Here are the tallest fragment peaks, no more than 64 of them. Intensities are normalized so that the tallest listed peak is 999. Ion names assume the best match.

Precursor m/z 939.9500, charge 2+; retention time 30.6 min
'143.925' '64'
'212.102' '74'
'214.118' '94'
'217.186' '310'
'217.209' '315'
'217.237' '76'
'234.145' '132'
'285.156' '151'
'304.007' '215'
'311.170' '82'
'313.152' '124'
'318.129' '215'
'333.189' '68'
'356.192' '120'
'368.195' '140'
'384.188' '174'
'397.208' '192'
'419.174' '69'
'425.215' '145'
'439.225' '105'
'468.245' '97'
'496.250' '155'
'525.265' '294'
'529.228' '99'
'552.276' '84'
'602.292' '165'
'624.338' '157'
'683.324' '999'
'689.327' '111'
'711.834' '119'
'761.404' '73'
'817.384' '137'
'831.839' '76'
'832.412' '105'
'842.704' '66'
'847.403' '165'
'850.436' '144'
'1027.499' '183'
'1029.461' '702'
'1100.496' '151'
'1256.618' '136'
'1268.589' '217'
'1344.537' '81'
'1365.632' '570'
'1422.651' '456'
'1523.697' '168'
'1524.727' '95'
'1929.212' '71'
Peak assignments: 683.324 -> y15^2 | 1029.461 -> y11 | 1365.632 -> y15 | 1422.651 -> y16 | 1268.589 -> y14 | 1523.697 -> y17 | 602.292 -> y6 | 496.250 -> b7-H2O | 1100.496 -> y12 | 285.156 -> b4 | 850.436 -> b11 | 817.384 -> y9 | 313.152 -> int. GASP | 356.192 -> b5 | 711.834 -> y16^2 | 689.327 -> y7 | 439.225 -> b6-H2O | 214.118 -> b3 | 761.404 -> b10-H2O | 333.189 -> y3
First choice: AAAAATGPPAAPDGASPGDSAR (confidence 99%)
Formula: C77H123N25O30
Monoisotopic mass: 1877.8868 Da
Intensity explained: 55%
Cleavages seen: 12 of 21
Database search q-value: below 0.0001
From protein: Caskin-1 (CASKIN1, F1MB71)
Location: 1361-1382
Taxon: Bos taurus
Order not shown by the fragments: P9-A10, P12-D13, G14-A15, P17-D19, S20-R22

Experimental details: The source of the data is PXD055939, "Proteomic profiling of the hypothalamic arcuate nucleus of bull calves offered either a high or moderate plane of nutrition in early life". Species of origin: Bos taurus. Sample details: material: hypothalamic arcuate nucleus. Peptides were generated by digestion with trypsin. Spectra from Q Exactive HF, fragmentation method HCD.